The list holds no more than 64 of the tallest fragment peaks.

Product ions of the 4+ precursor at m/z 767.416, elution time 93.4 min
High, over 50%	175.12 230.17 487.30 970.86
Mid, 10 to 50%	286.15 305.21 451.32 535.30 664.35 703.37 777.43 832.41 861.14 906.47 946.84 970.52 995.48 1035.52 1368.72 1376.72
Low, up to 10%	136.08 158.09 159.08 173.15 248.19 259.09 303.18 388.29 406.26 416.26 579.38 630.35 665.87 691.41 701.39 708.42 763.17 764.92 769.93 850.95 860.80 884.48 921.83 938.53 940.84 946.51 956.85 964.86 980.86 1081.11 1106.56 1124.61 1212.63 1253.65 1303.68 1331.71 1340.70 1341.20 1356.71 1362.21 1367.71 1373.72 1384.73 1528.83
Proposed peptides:
#1 [+304.2071]-RALENELEAAQGNLSQTTQEQK[+304.2071]	90%
Elemental formula: C116[13C]14H218N34[15N]4O46
Bonds covered: 7 of 21
Source protein: Cingulin-like protein 1 (CGNL1, Q0VF96)
Position in protein: 895-916
Organism: Homo sapiens
Neutral mass: 3065.635 Da
Residues whose order the peaks leave open: R1-E8, Q11-N13, L14-Q19
Assigned peaks:
cleaved tag 305.21
y1 451.32
b8(2+) 630.35
b9(2+) 665.87
b10(2+) 701.39
b13(2+) 850.95
b10-NH3 1384.73
y2 579.38
y3 708.42

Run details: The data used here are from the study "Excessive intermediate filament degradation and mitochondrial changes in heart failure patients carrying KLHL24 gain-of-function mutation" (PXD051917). The sample was sourced from Homo sapiens. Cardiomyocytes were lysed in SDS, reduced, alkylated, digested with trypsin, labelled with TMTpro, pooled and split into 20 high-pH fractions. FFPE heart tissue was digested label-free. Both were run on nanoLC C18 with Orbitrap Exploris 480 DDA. The proteins were cleaved with trypsin. Instrument: Orbitrap Exploris 480, HCD.